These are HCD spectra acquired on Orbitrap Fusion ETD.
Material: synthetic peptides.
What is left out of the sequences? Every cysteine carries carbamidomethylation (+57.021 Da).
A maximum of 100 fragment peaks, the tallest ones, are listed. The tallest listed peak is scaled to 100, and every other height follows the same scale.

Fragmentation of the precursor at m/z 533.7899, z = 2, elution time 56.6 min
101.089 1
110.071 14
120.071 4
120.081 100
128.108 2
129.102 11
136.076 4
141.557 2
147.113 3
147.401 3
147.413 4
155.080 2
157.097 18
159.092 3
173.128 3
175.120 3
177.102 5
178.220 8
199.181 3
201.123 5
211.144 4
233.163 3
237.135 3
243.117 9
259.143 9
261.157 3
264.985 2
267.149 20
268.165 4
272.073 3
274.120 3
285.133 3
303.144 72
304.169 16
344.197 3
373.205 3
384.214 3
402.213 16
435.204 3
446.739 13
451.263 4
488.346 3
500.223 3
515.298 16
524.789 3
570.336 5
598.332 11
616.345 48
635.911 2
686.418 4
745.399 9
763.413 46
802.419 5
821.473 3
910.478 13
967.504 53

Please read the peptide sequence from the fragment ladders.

In neutral form, the 2+ precursor at m/z 533.7899 has a mass of 1065.565 Da.

Reading the y ions from the C-terminus, with water plus a proton (19.018) as the start:
y2 303.144: +284.126 = perhaps F + H (order unknown)
y3 402.213: +99.069 = V
y4 515.298: +113.085 = L/I
y5 616.345: +101.047 = T
y6 763.413: +147.068 = F
y7 910.478: +147.065 = F
y8 967.504: +57.026 = G
MH+ exceeds the last y ion by 99.07, corresponding to V

b series, reading in from the N-terminus, initial value a proton (1.007):
b(n) 157.097: +156.090 = perhaps R, or G + V (order unknown)
b(n) 304.169: +147.072 = F

From these steps alone: VGFFTLV<gap 284.126>. Read L as L or I.

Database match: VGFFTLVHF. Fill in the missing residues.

Gap 284.126 -> HF (284.127)
The peptide's calculated mass is 1065.565 Da.

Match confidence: 99%
Peak assignments: 120.081 [imm F], 303.144 [y(2)], 967.504 [y(8)], 616.345 [y(5)], 763.413 [y(6)], 157.097 [b(2)], 402.213 [y(3)], 515.298 [y(4)], 304.169 [b(3)], 110.071 [imm H], 446.739 [y(7)-H2O++], 910.478 [y(7)], 129.102 [a(2)], 598.332 [y(5)-H2O], 745.399 [y(6)-H2O], 451.263 [int(TLVH)], 373.205 [y(6)-H2O++], 524.789 [parent-H2O++], 285.133 [y(2)-H2O], 237.135 [int(VH)]